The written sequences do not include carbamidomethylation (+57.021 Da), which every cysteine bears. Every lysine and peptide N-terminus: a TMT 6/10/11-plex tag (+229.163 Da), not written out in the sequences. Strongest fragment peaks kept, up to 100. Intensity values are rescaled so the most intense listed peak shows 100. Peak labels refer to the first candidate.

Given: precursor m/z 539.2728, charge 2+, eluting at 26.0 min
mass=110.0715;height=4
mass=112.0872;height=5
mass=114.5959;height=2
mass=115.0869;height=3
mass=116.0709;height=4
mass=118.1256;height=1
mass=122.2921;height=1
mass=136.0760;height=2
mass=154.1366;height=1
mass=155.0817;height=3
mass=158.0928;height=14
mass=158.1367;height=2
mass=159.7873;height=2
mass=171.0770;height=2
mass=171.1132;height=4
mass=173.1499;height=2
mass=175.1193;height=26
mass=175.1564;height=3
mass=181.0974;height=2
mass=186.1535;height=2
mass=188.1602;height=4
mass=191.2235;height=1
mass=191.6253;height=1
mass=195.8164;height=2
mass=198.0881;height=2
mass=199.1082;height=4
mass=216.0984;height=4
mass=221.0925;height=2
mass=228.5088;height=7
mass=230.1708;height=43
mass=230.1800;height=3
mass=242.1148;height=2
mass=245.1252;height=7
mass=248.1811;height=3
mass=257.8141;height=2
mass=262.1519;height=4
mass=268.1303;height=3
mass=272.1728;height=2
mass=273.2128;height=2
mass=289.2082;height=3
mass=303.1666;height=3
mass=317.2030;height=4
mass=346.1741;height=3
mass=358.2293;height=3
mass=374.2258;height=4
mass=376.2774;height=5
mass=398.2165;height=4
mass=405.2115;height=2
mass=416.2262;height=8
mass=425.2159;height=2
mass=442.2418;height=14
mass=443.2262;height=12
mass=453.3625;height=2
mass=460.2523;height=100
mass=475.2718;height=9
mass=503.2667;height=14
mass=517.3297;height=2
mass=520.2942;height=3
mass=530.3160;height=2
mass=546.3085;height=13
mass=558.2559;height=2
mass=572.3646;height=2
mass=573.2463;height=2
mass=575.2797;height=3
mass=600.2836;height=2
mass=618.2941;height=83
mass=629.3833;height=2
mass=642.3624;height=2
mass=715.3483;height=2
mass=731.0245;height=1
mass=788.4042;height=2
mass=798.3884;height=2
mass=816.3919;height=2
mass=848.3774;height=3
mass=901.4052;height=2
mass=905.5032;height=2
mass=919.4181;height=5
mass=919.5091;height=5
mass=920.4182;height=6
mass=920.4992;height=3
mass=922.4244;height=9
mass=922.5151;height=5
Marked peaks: 175.12 y1 +R, 262.15 y2 +S, 460.25 y4 +PT, 575.28 y5 +D, 317.20 b1 +S, 374.23 b2 +G, 503.27 b3 +E, 618.29 b4 +D, 715.35 b5 +P, 816.39 b6 +T, 158.09 y1-NH3, 245.13 y2-NH3, 346.17 y3-NH3, 442.24 y4-H2O, 443.23 y4-NH3, 558.26 y5-NH3, 600.28 b4-H2O, 798.39 b6-H2O, 289.21 a1, 475.27 a3, 788.40 a6, 171.11 internal PT-CO, 181.10 internal PT-H2O, 199.11 internal PT, 112.09 immonium R-NH3, 230.17 tag ion
Possible identities:
  SGEDPTSR [99%]
Formula: C40[13C]4H73N12[15N]O18; Calculated monoisotopic mass: 1076.5301 Da; Precursor error: +0.9 ppm; Organism: Saccharomyces cerevisiae; Measured neutral mass: 1076.531 Da; Residues whose order the peaks leave open: none

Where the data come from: The sample under study is from Saccharomyces cerevisiae. Conditions of this sample: strain: BY4743 (diploid); material: isolated nuclei. Protease used: trypsin. The peptides were measured on Q Exactive.